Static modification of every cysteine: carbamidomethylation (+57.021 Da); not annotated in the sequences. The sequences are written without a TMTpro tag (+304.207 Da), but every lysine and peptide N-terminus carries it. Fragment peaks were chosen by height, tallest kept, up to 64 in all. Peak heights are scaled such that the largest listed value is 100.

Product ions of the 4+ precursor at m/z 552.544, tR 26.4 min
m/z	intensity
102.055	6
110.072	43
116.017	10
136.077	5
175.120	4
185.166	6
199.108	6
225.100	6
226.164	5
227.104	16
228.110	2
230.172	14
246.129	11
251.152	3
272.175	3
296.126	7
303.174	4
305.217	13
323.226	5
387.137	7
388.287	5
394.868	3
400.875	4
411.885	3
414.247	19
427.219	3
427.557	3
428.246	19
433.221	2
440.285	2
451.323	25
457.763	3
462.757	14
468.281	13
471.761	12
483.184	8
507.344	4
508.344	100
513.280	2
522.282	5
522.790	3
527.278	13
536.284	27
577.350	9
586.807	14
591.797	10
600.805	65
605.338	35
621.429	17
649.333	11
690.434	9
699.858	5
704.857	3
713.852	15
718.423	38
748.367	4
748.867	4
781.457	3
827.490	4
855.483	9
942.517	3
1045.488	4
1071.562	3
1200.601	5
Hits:
#1 YHLHSEEPECLGK - 99%
PTMs: only the fixed ones; Chemical formula: C85[13C]14H153N21[15N]4O29S; Share of listed intensity explained: 80%; Cleavages seen: 12 of 12; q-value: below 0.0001; Source protein: Calmodulin-regulated spectrin-associated protein 1 (Camsap1, A2AHC3); Location: 397-409; Order not shown by the fragments: none
Interpreted peaks: 451.323: y1, 226.164: y1++, 508.344: y2, 621.429: y3, 781.457: y4, 468.281: b1, 605.338: b2, 303.174: b2++, 718.423: b3, 855.483: b4, 428.246: b4++, 942.517: b5, 471.761: b5++, 1071.562: b6, 536.284: b6++, 1200.601: b7, 600.805: b7++, 400.875: b7+++, 649.333: b8++, 433.221: b8+++, 713.852: b9++, 462.757: b5-H2O++, 527.278: b6-H2O++, 591.797: b7-H2O++, 704.857: b9-H2O++, 440.285: a1, 577.350: a2, 690.434: a3, 827.490: a4, 199.108: internal EP-CO, 225.100: internal HS, 227.104: internal EP, 251.152: internal HL, 387.137: internal PEC, 483.184: internal HSEE, 102.055: E immonium, 110.072: H immonium, 136.077: Y immonium, 305.217: whole tag

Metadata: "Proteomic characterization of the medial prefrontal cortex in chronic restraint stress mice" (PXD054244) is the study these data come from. The sample originates from Mus musculus. Recorded for this sample: material: medial prefrontal cortex. enzyme=trypsin. Instrument = Orbitrap Fusion Lumos.